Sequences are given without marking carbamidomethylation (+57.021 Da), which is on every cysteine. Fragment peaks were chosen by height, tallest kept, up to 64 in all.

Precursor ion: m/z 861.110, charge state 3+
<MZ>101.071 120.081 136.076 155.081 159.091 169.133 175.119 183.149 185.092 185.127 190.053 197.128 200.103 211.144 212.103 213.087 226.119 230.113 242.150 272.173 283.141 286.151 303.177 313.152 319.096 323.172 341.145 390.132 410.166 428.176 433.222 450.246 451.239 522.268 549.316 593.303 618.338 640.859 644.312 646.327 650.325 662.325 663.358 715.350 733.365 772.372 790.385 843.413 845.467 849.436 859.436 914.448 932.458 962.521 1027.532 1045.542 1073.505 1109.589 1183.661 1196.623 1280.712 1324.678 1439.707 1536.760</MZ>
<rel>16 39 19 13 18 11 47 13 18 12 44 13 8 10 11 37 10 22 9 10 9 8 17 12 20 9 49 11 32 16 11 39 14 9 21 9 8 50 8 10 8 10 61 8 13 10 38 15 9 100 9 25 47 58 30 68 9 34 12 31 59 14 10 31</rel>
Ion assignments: 175.119 [y1 +R], 303.177 [y2 +Q], 450.246 [y3 +F], 549.316 [y4 +V], 663.358 [y5 +N], 849.436 [y6 +W], 962.521 [y7 +L], 1109.589 [y8 +F], 1196.623 [y9 +S], 1324.678 [y10 +Q], 1439.707 [y11 +D], 1536.760 [y12 +P], 155.081 [b2 +GP], 212.103 [b3 +G], 283.141 [b4 +A], 662.325 [b9], 733.365 [b10 +A], 790.385 [b11 +G], 932.458 [b13 +AA], 1045.542 [b14 +L], 286.151 [y2-NH3], 433.222 [y3-NH3], 646.327 [y5-NH3], 644.312 [b9-H2O], 715.350 [b10-H2O], 772.372 [b11-H2O], 843.413 [b12-H2O], 914.448 [b13-H2O], 1027.532 [b14-H2O], 183.149 [int. LP-CO], 185.092 [int. PD-CO], 185.127 [int. AL], 200.103 [int. AAG], 211.144 [int. LP], 213.087 [int. PD], 226.119 [int. PGA], 323.172 [int. PGPA], 341.145 [int. PDQ], 428.176 [int. PDQS], 101.071 [imm Q], 120.081 [imm F], 159.091 [imm W]
Match: GPGAGPGPAAGAALPDQSFLWNVFQR
Confidence: 90%
Formula: C118H173N33O33 | Share of listed intensity explained: 72% | Backbone bonds with an ion: 19 of 25 | Protein: Programmed cell death protein 6 (PDCD6, O75340) | Position in protein: 9-34 | Species: Homo sapiens | Neutral mass: 2580.308 Da | Order not shown by the fragments: G1-P2, G5-A9

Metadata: This one is from Homo sapiens. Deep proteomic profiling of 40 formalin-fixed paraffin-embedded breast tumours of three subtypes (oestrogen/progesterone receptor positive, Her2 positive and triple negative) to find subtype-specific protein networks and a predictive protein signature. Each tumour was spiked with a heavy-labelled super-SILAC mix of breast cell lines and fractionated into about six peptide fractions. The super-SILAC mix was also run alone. Fragmentation used: HCD.